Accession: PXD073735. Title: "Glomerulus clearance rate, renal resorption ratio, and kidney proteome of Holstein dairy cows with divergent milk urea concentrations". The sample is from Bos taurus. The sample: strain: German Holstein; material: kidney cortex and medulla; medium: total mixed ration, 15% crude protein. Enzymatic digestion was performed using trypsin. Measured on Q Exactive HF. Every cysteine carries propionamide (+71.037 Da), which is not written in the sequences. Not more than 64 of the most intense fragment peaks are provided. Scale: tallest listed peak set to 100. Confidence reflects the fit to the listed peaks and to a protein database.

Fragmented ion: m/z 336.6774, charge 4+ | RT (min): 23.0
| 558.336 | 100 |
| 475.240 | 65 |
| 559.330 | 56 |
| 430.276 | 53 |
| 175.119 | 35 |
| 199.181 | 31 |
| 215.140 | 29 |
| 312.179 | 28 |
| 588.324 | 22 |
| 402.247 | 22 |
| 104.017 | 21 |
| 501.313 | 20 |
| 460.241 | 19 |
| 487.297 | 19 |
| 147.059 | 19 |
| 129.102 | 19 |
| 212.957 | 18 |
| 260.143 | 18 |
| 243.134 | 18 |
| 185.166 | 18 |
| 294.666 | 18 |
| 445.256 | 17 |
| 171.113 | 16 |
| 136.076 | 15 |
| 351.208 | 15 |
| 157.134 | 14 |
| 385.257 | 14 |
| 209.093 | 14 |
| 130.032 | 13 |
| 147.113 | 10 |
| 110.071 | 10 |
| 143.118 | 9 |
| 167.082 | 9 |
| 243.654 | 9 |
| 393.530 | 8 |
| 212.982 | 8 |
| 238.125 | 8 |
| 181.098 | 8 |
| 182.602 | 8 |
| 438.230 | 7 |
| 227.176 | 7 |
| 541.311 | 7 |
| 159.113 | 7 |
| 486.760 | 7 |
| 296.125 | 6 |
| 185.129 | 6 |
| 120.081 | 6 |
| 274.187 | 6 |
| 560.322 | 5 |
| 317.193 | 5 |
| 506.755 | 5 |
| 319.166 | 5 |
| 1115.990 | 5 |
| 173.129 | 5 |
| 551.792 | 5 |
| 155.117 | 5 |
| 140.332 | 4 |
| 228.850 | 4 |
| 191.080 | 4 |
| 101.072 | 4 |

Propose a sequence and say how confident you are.
NKEPCLLYHR 0.99

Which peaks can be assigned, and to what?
{"110.071": "imm. H", "136.076": "imm. Y", "175.119": "y1", "238.125": "y3++", "294.666": "y4++", "312.179": "y2", "351.208": "y5++", "438.230": "y6++", "475.240": "y3", "486.760": "y7++", "588.324": "y4"}

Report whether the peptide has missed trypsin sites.
Number missed: 1, directly after K2.

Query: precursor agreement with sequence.
The calculated m/z equals 336.6777; accordingly, the error equals -0.8 ppm.